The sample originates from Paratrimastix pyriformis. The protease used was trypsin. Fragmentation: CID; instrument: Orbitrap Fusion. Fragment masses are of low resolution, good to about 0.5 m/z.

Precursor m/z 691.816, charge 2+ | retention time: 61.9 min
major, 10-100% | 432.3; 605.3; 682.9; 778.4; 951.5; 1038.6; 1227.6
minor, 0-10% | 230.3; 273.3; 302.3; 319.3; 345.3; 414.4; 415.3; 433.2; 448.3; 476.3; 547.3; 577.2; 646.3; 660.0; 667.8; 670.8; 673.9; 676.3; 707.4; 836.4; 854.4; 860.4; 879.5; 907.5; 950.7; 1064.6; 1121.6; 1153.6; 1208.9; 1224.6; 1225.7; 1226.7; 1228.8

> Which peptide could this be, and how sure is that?
- (tmt)-DMEAC(cam)DIGSR, probability 0.99

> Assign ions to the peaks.
302.3,y3-NH3
319.3,y3
345.3,b1
414.4,y4-H2O
415.3,y4-NH3
432.3,y4
433.2,y4 isotope
448.3,a2
476.3,b2
577.2,a3
605.3,b3
676.3,b4
682.9,p-H2O++
778.4,y7
836.4,b5
907.5,y8
951.5,b6
1038.6,y9
1064.6,b7
1121.6,b8

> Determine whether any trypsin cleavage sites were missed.
No, none.